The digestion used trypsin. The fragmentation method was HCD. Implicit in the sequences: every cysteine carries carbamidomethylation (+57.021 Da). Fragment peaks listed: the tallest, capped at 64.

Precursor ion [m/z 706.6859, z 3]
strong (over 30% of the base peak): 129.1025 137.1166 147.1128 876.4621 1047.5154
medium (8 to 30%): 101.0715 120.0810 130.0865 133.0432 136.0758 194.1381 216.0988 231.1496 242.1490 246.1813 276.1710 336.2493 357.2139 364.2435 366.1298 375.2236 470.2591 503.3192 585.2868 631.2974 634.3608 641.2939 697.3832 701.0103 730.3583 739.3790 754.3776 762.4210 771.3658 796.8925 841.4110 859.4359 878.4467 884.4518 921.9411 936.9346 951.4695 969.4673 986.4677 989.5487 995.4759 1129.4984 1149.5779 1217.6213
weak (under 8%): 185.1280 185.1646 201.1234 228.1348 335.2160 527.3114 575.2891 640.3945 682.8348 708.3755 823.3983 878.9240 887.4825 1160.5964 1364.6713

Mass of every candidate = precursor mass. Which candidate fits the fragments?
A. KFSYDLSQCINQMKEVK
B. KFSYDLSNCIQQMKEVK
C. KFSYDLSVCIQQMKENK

A fits best.

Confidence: 0.99
What each peak is: Q immonium at 101.0715, F immonium at 120.0810, y1-H2O at 129.1025, y1-NH3 at 130.0865, C(cam) immonium at 133.0432, Y immonium at 136.0758, y1 at 147.1128, internal LS at 201.1234, internal SQ at 216.0988, internal IN at 228.1348, y2 at 246.1813, b2 at 276.1710, y3-H2O at 357.2139, internal SYD at 366.1298, y3 at 375.2236, y4 at 503.3192, y9++ at 575.2891, y5 at 634.3608, b5 at 641.2939, y11++ at 682.8348, p-NH3+++ at 701.0103, y12++ at 739.3790, b6 at 754.3776, y6 at 762.4210, y13++ at 796.8925, b7-H2O at 823.3983, b7 at 841.4110, y7-NH3 at 859.4359, y7 at 876.4621, y15++ at 921.9411, b15++ at 936.9346, b8 at 969.4673, b16++ at 986.4677, y8 at 989.5487, y16++ at 995.4759, b9 at 1129.4984, y9 at 1149.5779, y11 at 1364.6713